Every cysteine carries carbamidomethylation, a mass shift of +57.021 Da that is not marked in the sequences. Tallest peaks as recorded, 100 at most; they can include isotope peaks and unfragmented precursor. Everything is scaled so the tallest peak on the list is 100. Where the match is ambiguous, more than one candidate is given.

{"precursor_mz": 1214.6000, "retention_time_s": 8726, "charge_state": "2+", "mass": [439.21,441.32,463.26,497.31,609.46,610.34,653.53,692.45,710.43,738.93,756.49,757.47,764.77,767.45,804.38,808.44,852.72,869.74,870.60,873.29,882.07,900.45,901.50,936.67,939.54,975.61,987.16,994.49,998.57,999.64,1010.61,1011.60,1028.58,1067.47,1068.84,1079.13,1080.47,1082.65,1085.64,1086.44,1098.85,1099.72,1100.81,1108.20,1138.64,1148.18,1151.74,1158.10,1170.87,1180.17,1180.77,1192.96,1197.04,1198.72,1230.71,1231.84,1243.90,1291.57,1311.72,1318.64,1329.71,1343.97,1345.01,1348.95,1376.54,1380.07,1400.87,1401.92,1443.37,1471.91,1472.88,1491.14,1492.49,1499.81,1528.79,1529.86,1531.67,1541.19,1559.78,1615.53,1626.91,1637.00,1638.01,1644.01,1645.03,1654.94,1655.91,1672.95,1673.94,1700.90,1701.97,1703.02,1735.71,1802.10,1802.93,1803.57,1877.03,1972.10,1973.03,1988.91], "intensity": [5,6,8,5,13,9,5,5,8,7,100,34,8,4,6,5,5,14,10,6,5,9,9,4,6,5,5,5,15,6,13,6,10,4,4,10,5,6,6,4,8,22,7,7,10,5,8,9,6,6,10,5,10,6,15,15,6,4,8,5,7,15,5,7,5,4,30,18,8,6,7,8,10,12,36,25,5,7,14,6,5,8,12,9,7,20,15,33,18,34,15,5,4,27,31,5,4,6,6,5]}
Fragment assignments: y6 = 756.49, y14 = 1528.79, y6 isotope = 757.47, y16 = 1700.90, b19 = 1672.95, y17 isotope = 1802.93, y12 = 1400.87, y17 = 1802.10, y14 isotope = 1529.86, y9 = 1099.72, b19-H2O = 1654.94, b19 isotope = 1673.94, y12 isotope = 1401.92, y16 isotope = 1701.97, y10 = 1230.71, b19-H2O isotope = 1655.91, y11 = 1343.97, y8 = 998.57, y10 isotope = 1231.84, y7 = 869.74, b18 = 1559.78, b13-H2O = 1010.61, b8-H2O = 609.46, b13 = 1028.58, b15-H2O = 1180.77, y7 isotope = 870.60, b11 = 900.45, y15 = 1644.01, b9-H2O = 710.43, b16-H2O = 1311.72, y15 isotope = 1645.03, b16 = 1329.71, y22^2 = 1108.20, y9 isotope = 1100.81, b15 = 1198.72, y19 isotope = 1973.03, b13-H2O isotope = 1011.60, y19 = 1972.10, y8 isotope = 999.64, b14 = 1085.64, y3 = 441.32, y13 = 1471.91, y9-NH3 = 1082.65, b12-H2O = 939.54, y15-NH3 = 1626.91, y11 isotope = 1345.01, b7-NH3 = 497.31, b6-H2O = 439.21, b10-H2O = 767.45, b14 isotope = 1086.44
ID: GGVGADGITGDGAGIMTEIPFAFFK
Estimated probability: 99%
Modified residues: none
Formula: C110H166N26O34S
Precursor error: +3.0 ppm
Matched intensity: 70%
From protein: Glutamate synthase, large subunit (gltB, A0A0H3KEH4)
Organism: Staphylococcus aureus
Measured neutral mass: 2427.185 Da

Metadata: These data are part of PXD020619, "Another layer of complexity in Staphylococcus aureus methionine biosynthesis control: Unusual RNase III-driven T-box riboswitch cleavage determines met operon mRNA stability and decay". Sample: Staphylococcus aureus subsp. aureus str. Newman. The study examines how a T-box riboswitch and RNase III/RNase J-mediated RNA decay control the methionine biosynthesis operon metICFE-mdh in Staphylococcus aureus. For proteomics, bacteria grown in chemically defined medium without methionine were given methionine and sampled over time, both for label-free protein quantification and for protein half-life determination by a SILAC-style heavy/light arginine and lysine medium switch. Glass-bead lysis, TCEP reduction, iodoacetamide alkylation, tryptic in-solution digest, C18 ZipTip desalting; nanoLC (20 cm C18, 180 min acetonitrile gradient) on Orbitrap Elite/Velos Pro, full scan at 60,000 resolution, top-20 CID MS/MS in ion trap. The protein sample was treated with trypsin for digestion. Peptide fragmentation: CID. Fragment masses are of low resolution, good to about 0.5 m/z.